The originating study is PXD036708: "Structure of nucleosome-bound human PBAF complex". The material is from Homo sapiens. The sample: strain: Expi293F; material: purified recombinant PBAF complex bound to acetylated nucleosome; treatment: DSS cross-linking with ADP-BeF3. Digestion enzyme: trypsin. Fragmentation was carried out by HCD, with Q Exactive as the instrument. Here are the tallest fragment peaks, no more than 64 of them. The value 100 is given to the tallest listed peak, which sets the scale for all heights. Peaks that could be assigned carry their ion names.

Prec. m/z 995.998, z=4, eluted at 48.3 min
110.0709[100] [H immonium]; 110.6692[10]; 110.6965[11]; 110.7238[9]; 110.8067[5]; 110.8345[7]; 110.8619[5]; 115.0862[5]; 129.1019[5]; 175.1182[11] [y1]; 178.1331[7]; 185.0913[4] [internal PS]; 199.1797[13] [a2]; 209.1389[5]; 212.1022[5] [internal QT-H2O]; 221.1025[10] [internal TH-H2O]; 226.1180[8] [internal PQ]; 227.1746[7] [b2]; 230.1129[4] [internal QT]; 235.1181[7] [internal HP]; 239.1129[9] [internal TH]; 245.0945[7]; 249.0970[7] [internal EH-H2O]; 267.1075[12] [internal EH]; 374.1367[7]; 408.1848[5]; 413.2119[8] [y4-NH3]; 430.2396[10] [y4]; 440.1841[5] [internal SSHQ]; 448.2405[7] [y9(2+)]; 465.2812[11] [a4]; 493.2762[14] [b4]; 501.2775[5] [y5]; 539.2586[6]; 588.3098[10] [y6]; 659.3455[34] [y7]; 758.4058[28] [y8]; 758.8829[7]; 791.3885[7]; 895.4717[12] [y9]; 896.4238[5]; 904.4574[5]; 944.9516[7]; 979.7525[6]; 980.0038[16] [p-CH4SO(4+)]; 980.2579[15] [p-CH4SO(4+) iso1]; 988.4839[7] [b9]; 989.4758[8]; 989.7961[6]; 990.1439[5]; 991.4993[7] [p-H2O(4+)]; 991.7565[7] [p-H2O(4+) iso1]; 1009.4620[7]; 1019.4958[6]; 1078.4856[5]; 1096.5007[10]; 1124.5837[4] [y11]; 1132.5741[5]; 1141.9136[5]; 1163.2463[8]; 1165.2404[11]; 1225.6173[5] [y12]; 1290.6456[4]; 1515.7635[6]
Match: LIEHPSSSHQM(+15.99)LSEIRPQAIEQ(+0.98)VQTQTHVASAPASR (less likely) / LIEHPSSSHQM(+15.99)LSEIRPQAIEQVQ(+0.98)TQTHVASAPASR (less likely) / LIEHPSSSHQM(+15.99)LSEIRPQAIEQVQTQTHVASAPASR at M+1 (less likely) / LIEHPSSSHQM(+15.99)LSEIRPQ(+0.98)AIEQVQTQTHVASAPASR (less likely)